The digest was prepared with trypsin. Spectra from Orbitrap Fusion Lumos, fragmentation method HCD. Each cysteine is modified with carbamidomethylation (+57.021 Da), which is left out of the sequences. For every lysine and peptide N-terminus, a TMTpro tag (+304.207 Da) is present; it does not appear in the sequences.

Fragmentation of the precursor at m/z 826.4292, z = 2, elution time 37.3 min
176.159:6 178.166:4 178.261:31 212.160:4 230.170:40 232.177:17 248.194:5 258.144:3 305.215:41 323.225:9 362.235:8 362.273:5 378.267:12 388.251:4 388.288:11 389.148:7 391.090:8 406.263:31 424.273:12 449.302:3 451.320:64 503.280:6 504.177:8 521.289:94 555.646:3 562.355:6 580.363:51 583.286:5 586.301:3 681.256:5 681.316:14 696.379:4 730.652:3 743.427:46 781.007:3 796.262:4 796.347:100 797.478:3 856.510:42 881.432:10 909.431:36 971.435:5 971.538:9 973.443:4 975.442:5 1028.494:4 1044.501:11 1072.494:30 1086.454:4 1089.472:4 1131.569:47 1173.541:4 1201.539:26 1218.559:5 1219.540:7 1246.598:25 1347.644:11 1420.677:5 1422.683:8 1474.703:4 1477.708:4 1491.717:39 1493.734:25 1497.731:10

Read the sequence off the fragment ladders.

Converting the precursor at m/z 826.4292 (2+) to neutral mass gives 1650.844 Da.

The y ions, taken from the C-terminus, build up from water plus a proton (19.018):
y1 451.320: +432.302 = K(+304.21)
y2 580.363: +129.043 = E
y3 743.427: +163.064 = Y
y4 856.510: +113.083 = L/I
y5 971.538: +115.028 = D
y6 1131.569: +160.031 = C(+57.02)
y7 1246.598: +115.029 = tentatively D
Going from the last y ion to the whole peptide (MH+): 405.25 = T with the terminal +304.21

b ladder from the N-terminus, baseline proton = 1.007:
b1 406.263: +405.256 = T with the terminal +304.21
b2 521.289: +115.026 = tentatively D
b3 681.316: +160.027 = C(+57.02)
b4 796.347: +115.031 = D
b5 909.431: +113.084 = L/I
b6 1072.494: +163.063 = Y
b7 1201.539: +129.045 = E
What remains between the final b ion and the whole peptide (MH+, less water)? 432.30 = K(+304.21)

Together the steps give T[gap 115.026]CDLYEK, with each open stretch written as its mass. I and L are not distinguished.

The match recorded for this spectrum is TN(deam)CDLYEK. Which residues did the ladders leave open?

115.026 Da is N(deam), whose residues add up to 115.027.
Total: 1650.842 Da calculated, 1650.844 Da from the precursor.

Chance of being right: 0.99
Labelled peaks:
tag ion: 305.22
a1: 378.27
int(CDL): 389.15
int(N(deam)CD): 391.09
b1: 406.26
y1: 451.32
b2-H2O: 503.28
int(N(deam)CDL): 504.18
b2: 521.29
y2-H2O: 562.36
y2: 580.36
b3: 681.32
y3: 743.43
b4: 796.35
y4: 856.51
a5: 881.43
b5: 909.43
y5: 971.54
a6: 1044.50
b6: 1072.49
y6: 1131.57
a7: 1173.54
b7: 1201.54
y7: 1246.60